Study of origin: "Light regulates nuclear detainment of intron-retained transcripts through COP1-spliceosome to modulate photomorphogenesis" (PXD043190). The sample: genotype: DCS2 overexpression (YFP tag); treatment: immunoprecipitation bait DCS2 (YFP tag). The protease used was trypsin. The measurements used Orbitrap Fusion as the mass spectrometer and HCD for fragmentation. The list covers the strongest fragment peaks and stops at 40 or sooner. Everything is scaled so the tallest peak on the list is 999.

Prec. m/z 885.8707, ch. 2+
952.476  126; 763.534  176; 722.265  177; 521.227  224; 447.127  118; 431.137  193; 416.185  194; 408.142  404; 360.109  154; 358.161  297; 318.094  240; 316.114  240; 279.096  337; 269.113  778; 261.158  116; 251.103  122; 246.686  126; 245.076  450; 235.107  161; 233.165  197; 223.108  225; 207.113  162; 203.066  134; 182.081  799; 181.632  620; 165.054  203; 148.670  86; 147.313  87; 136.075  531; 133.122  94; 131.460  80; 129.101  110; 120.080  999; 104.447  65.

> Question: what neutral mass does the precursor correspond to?
First m/z − 1.00728, then × 2: 1769.727 Da.

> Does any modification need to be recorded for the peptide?
No, none.

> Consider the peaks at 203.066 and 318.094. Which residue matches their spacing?
It works out to 115.028, which fits aspartate (D) (residue mass 115.027).

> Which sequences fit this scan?
SDDEAFGIYDELFSY
Assignment confidence: 99%

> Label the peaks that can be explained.
120.08  imm F
136.08  imm Y
182.08  y1
203.07  b2
207.11  internal FS-CO
233.17  internal LF-CO
235.11  internal FS
245.08  internal DE
251.10  y2-H2O
261.16  internal LF
269.11  y2
279.10  internal YD
316.11  internal DEA
318.09  b3
358.16  internal DEL
408.14  internal YDE
416.19  y3
431.14  internal DDEA
447.13  b4
521.23  internal IYDE
722.27  b7

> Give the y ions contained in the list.
y1, y2 and y3.